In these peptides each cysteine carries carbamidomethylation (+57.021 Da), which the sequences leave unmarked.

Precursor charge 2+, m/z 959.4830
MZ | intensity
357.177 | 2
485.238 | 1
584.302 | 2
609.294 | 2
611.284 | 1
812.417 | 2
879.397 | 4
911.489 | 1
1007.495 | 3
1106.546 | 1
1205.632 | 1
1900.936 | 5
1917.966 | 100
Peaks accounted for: 357.177 [b3], 485.238 [b4], 584.302 [b5], 812.417 [b7], 879.397 [y9], 911.489 [b8], 1007.495 [y10], 1106.546 [y11], 1205.632 [y12], 1917.966 [precursor]
Call: NLEQVEVVKGPDSAYGGR
Posterior probability: 90%
Mods: none; Elemental formula: C82H132N24O29; Matched intensity: 93%; Backbone bonds with an ion: 7 of 17; Protein match: TonB-dependent receptor (CCNA_00028, A0A0H3C5S7); Protein positions: 153-170; Taxon: Caulobacter vibrioides; Neutral mass: 1916.951 Da; Cleavage: one end was not made by the enzyme; Stretches of unproven order: N1-E3, G10-R18

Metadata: Source organism: Caulobacter vibrioides NA1000. Conditions of this sample: strain: NA1000; material: whole cells. Cleaved with trypsin. Which instrument? timsTOF Pro.